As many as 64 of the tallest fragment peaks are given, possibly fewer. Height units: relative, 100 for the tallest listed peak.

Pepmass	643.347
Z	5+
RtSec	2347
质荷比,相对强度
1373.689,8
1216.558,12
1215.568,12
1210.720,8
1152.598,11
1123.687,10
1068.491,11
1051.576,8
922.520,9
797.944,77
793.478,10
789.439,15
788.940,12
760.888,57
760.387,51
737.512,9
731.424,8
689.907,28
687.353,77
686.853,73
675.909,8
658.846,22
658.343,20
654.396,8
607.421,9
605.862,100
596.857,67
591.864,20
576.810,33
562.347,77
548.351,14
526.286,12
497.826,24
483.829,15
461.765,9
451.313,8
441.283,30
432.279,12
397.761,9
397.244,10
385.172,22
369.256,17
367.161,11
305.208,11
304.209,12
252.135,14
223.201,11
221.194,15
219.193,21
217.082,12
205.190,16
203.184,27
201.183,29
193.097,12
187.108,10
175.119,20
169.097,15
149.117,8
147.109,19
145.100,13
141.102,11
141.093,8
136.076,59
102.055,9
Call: [iTRAQ8plex]-K[iTRAQ8plex]GSLESPATDVFGYTEEGEK[iTRAQ8plex]R (firm, 99%)
Modified residues: an iTRAQ 8-plex tag on the N-terminus, an iTRAQ 8-plex tag on K1 and an iTRAQ 8-plex tag on K20
Theoretical neutral mass: 3211.7129 Da
Explained intensity: 76%
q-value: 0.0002
Neutral mass: 3211.699 Da
Stretches of unproven order: G2-S3, T9-D10, G18-E19
Assigned peaks: 175.119 (y_1) | 607.421 (y_2) | 304.209 (y_2 2+) | 793.478 (y_4) | 397.244 (y_4 2+) | 922.520 (y_5) | 461.765 (y_5 2+) | 1051.576 (y_6) | 526.286 (y_6 2+) | 1152.598 (y_7) | 576.810 (y_7 2+) | 658.343 (y_8 2+) | 686.853 (y_9 2+) | 760.387 (y_10 2+) | 737.512 (b_1) | 369.256 (b_1 2+) | 441.283 (b_3 2+) | 497.826 (b_4 2+) | 1123.687 (b_5) | 562.347 (b_5 2+) | 1210.720 (b_6) | 605.862 (b_6 2+) | 654.396 (b_7 2+) | 689.907 (b_8 2+) | 797.944 (b_10 2+) | 432.279 (b_3-H2O 2+) | 596.857 (b_6-H2O 2+) | 731.424 (b_9-H2O 2+) | 788.940 (b_10-H2O 2+) | 789.439 (b_10-NH3 2+) | 141.102 (int(PA-CO)) | 169.097 (int(PA)) | 217.082 (int(ES)) | 385.172 (int(ESPA)) | 102.055 (imm(E)) | 136.076 (imm(Y)) | 658.846 (y_8 2+ M+1) | 687.353 (y_9 2+ M+1) | 760.888 (y_10 2+ M+1)

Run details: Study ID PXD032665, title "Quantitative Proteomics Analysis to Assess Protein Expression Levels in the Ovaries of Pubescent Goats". The sample is from Capra hircus. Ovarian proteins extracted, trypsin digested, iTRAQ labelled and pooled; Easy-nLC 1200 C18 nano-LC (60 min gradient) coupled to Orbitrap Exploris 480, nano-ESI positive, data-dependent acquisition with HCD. The sample: strain: Anhui white goat; material: ovary; itraq mix: prepubertal and pubertal ovaries. Proteolysis was carried out with trypsin.